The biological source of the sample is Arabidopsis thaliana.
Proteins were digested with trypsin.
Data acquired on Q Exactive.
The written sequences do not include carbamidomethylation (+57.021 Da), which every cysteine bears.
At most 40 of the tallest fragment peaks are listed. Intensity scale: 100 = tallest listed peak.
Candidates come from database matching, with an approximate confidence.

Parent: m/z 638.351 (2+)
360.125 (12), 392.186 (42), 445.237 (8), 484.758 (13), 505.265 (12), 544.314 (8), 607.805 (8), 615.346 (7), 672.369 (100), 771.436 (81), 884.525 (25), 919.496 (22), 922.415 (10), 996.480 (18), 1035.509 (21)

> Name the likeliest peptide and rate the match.
* LDYLVGAVSNPK	99%

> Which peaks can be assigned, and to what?
445.237 [y4] | 544.314 [y5] | 615.346 [y6] | 672.369 [y7] | 771.436 [y8] | 884.525 [y9] | 392.186 [b3] | 505.265 [b4]

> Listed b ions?
b3 and b4.

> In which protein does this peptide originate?
Phosphoglycerate kinase 1, chloroplastic (PGK1, Q9LD57), residues 255 to 266; number of other genes with the same peptide: 2.

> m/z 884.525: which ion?
The m/z 884.525 peak is y9, meaning the last 9 residues (LVGAVSNPK), charge 1+.

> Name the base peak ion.
The signal at m/z 672.369 is annotated y7: the last 7 residues (GAVSNPK), charge 1+.